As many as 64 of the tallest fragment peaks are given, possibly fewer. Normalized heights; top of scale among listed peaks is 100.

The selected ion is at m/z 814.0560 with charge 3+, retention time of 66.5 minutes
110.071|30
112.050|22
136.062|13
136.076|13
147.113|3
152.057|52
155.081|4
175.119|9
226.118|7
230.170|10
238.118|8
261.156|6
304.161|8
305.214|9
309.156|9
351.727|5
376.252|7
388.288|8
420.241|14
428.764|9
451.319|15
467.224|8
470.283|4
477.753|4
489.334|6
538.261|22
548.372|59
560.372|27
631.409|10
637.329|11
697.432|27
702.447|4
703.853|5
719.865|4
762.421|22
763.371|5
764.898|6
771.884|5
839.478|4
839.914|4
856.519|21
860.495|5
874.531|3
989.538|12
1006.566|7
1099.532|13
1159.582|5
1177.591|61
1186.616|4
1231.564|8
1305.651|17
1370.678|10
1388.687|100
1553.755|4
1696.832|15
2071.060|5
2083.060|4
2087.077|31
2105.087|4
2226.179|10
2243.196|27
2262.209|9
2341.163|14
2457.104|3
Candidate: (tmtpro)-RWDQTADQT(ph)PGAT(ph)PK(tmtpro)
Confidence in the match: near certain
Elemental formula: C87[13C]14H162N24[15N]4O37P2
Calculated monoisotopic mass: 2439.1482 Da
Explained intensity: 40%
Bonds covered: 6 of 14
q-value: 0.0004
Measured neutral mass: 2439.146 Da
Fragment matches:
451.319,y1
548.372,y2
477.753,y6^2
762.421,b3
1177.591,b7
1305.651,b8
631.409,y3-98
702.447,y4-98
351.727,y4-98^2
856.519,y6-98
428.764,y6-98^2
1159.582,b7-18
1388.687,b9-98
771.884,b11-98^2
226.118,int. PGA
305.214,intact tag

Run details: Sample organism: Rattus norvegicus. Experimental condition: material: hippocampus; time: young adult (8 weeks old at start); extract: phosphopeptide enrichment; tmt mix: ethanol gavage and water gavage rats; fraction: 10. The protein sample was treated with trypsin for digestion. Instrument used: Q Exactive HF.